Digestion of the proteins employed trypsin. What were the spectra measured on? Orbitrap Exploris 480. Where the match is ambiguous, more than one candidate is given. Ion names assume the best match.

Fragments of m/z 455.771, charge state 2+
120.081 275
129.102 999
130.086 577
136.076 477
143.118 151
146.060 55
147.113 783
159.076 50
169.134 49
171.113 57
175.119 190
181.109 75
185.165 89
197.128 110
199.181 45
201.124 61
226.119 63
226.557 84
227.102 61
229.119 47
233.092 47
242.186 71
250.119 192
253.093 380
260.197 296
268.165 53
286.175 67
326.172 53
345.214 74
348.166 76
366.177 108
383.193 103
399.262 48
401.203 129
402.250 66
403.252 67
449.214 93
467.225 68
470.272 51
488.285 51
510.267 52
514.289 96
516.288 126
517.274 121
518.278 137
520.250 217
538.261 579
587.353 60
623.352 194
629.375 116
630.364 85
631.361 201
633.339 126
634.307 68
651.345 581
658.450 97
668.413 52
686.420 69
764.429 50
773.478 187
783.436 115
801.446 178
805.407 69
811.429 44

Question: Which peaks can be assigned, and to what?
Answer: y1 (147.113), y2 (260.197), y6 (658.450), y7 (773.478), b2 (253.093), b3 (366.177), b4 (467.225), b5 (538.261), b6 (651.345), b7 (764.429), y1-H2O (129.102), y1-NH3 (130.086), y2-H2O (242.186), b3-H2O (348.166), b4-H2O (449.214), b5-H2O (520.250), b6-H2O (633.339), a5 (510.267), a6 (623.352), int(DL-CO) (201.124), int(DL) (229.119), int(LTA-H2O) (268.165), int(LTA) (286.175), int(LTAL) (399.262), int(DLTA) (401.203)

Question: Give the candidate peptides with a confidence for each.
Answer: HDLTALIK
Match probability: 99%
Alternative assignments: none

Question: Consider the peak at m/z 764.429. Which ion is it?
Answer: m/z 764.429 is assigned as b7, that is, the first 7 residues (HDLTALI), charge 1+.

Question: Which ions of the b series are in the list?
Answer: b2, b3, b4, b5, b6 and b7.

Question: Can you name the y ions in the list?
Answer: y1, y2, y6 and y7.